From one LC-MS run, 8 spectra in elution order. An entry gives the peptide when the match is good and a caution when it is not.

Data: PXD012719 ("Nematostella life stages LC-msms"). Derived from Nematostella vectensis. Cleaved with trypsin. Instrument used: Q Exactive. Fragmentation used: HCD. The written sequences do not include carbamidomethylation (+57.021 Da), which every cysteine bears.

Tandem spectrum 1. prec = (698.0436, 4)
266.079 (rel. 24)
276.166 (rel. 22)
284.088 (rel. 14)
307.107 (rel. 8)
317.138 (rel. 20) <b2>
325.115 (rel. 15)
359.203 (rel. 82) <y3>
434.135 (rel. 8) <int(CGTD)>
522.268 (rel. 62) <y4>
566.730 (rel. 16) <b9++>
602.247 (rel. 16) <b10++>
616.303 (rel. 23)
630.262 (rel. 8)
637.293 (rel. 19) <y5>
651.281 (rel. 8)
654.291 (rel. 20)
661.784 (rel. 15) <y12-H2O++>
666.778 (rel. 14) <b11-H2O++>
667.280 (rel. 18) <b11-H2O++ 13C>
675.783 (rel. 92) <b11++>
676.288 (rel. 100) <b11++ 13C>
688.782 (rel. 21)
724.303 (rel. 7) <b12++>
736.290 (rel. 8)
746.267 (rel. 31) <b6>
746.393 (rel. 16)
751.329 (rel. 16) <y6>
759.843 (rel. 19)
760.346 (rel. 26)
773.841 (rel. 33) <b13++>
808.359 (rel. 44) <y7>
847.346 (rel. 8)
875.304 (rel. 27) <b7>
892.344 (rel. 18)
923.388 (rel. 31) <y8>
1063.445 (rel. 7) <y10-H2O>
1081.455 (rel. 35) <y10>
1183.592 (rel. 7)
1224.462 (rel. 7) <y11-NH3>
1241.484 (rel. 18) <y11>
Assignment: CRPCGDEKEAFPVCGTDGNDYPSR selected as M+2, firm, 99%
Intensity explained: 73%
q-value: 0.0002
Protein match: Uncharacterized protein (NEMVEDRAFT_v1g196524, A7RFR0)

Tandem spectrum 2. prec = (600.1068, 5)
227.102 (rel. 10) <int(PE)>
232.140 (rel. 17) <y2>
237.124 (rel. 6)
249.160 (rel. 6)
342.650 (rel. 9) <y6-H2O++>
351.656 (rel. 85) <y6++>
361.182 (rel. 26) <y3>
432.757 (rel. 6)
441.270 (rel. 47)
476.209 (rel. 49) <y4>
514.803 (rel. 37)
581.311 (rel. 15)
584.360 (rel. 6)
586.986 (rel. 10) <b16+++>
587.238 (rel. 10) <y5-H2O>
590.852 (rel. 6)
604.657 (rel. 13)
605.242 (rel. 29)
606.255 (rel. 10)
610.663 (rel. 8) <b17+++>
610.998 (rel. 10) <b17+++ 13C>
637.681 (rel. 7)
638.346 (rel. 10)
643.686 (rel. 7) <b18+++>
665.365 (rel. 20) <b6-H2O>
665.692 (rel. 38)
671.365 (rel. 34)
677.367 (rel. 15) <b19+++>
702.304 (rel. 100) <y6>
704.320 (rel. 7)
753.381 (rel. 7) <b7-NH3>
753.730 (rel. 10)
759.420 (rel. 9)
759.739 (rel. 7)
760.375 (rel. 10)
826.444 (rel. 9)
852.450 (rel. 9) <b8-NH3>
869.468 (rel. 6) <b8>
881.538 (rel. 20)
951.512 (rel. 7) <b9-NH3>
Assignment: QTIKPDSVVEEKPGIHAVTYTPEDEGR selected as M+1, good, 90%
Intensity explained: 54%
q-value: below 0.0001
Protein match: Calponin-homology (CH) domain-containing protein (NEMVEDRAFT_v1g239614, A7RNL3)

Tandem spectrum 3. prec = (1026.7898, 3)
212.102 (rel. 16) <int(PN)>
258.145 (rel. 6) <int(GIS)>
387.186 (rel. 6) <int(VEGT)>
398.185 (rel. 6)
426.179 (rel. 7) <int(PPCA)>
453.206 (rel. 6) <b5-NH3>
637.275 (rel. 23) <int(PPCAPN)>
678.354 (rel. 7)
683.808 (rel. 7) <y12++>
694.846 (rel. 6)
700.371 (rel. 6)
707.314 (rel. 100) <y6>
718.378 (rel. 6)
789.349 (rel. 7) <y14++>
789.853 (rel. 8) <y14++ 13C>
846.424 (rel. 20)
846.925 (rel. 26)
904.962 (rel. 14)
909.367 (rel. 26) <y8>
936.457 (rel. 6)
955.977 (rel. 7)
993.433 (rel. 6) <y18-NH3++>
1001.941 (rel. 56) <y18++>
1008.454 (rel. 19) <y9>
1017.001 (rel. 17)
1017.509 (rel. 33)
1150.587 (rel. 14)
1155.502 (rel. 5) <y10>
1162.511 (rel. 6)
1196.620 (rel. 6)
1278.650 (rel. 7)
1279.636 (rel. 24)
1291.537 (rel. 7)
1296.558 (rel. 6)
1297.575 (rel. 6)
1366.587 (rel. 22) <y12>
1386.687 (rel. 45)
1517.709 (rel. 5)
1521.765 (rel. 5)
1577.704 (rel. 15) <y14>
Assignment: GNQGISMVEGTPPCAPNPNFVSDPSSTCR selected as M+2, fair, 70%; or GN[Deamidated]QGISMVEGTPPCAPNPNFVSDPSSTCR selected as M+1, speculative, 15%
Protein match: Eukaryotic translation initiation factor 2A (NEMVEDRAFT_v1g243561, A7S8G4)

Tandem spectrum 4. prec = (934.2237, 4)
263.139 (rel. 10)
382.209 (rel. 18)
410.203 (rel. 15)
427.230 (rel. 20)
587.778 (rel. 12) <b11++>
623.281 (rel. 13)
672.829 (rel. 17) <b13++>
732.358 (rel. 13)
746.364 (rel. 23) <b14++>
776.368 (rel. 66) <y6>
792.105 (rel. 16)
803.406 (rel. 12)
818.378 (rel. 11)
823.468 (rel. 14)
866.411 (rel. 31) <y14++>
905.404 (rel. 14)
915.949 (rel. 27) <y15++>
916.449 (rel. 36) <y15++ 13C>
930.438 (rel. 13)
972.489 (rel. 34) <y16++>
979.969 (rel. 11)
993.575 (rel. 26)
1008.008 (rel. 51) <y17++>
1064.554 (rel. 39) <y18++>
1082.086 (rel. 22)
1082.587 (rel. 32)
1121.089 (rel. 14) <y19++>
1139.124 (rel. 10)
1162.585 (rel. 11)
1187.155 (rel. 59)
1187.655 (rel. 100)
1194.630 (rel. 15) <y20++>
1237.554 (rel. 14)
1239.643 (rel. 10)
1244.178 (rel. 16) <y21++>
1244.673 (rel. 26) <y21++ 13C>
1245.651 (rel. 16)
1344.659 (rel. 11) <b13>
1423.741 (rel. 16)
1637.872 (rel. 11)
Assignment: AVENFQGDKNAAVFILAIVGDRPTWKDPNNEFR selected as M+2, good, 90%
Intensity explained: 45%
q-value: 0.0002
Protein match: Thioredoxin domain-containing protein 17 (NEMVEDRAFT_v1g165587, A7S2D0)

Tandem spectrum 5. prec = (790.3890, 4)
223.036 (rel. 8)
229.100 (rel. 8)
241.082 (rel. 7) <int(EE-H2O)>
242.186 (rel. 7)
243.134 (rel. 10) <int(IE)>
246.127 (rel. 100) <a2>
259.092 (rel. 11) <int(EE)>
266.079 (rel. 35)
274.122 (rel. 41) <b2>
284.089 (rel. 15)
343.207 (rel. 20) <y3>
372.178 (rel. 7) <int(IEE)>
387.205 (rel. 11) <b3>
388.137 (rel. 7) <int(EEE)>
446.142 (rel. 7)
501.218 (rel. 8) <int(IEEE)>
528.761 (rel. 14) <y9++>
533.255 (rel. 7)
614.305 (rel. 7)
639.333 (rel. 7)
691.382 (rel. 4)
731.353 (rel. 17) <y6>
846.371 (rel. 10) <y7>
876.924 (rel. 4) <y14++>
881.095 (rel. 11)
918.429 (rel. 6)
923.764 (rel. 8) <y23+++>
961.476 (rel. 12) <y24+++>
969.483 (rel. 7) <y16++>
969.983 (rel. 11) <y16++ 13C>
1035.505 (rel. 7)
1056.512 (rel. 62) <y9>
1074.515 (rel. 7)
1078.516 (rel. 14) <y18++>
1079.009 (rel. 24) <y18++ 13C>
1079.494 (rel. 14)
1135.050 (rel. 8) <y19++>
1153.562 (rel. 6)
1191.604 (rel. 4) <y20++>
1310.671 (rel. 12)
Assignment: CLIEEELLSMGKFEEYKPLDCLDAPR selected as M+3, good, 90%
Intensity explained: 71%
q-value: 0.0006
Protein match: DNA mismatch repair protein MutS-like N-terminal domain-containing protein (NEMVEDRAFT_v1g223231, A7T736)

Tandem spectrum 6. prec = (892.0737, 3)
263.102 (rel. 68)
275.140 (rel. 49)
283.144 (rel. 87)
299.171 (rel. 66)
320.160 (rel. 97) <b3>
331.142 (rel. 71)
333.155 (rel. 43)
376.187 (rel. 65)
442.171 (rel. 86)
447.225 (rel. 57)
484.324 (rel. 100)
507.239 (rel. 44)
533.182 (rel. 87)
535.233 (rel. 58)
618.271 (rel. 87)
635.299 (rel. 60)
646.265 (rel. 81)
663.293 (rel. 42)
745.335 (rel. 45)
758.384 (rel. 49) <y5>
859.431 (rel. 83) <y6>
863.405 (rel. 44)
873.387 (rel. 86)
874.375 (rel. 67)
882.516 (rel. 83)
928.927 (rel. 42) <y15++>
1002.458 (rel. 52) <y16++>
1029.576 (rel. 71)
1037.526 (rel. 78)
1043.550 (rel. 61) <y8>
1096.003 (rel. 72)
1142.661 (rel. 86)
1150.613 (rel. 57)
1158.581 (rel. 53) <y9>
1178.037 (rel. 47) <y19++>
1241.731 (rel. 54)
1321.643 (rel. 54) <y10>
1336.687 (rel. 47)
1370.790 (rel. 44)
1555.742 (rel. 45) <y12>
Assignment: TAFYSTFN[Deamidated]ADSFYDALTYEYRK, fair, 80%

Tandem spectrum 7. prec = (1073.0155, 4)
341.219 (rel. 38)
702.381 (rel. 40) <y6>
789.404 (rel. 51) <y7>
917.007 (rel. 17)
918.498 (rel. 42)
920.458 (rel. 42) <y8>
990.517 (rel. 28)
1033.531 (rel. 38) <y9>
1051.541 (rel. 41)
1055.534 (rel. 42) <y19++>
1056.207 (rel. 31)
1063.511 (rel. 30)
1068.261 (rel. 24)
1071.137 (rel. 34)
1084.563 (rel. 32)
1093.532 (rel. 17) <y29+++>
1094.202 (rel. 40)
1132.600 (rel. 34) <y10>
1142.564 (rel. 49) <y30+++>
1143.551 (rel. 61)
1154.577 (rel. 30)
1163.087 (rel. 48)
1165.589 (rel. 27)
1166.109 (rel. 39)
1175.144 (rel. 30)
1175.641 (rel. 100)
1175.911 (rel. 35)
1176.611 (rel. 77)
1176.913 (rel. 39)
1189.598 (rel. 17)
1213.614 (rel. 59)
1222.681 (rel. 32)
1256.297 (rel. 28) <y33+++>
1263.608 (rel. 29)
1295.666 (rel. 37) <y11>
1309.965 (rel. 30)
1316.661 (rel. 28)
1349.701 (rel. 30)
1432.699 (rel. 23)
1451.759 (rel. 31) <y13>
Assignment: GSNTCELVFDNCRIPAENVMGEVNKGVYVLMSGLDIER selected as M+3, fair, 70%; or GSN[Deamidated]TCELVFDNCRIPAENVMGEVNKGVYVLMSGLDIER selected as M+2, speculative, 5%; or GSNTCELVFDN[Deamidated]CRIPAENVMGEVNKGVYVLMSGLDIER selected as M+2, speculative, 5%; or GSNTCELVFDNCRIPAEN[Deamidated]VMGEVNKGVYVLMSGLDIER selected as M+2, speculative, 5%
Protein match: Isovaleryl-CoA dehydrogenase, mitochondrial (NEMVEDRAFT_v1g194219, A7SWC2)

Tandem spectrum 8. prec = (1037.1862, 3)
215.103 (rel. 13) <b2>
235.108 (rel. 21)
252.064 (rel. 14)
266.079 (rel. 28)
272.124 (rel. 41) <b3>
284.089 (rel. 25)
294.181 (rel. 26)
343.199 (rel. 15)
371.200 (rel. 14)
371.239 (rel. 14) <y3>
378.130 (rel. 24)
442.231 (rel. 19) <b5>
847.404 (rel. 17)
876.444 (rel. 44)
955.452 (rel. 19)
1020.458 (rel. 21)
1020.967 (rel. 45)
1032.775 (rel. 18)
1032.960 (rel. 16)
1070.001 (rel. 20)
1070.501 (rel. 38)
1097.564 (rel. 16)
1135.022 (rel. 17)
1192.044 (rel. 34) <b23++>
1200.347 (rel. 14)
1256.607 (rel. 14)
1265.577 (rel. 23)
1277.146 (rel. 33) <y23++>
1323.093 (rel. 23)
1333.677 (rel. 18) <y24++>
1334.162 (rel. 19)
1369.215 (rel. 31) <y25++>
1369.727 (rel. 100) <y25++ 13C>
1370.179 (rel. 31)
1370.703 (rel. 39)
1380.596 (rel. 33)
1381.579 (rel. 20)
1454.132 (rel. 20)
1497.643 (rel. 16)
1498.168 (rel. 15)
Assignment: DVGVAICEAFEMADKGDFAGAVELLKPVR selected as M+2, good, 90%
Intensity explained: 30%
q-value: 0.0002
Protein match: Tetratricopeptide repeat protein 38 (NEMVEDRAFT_v1g141816, A7T1J3)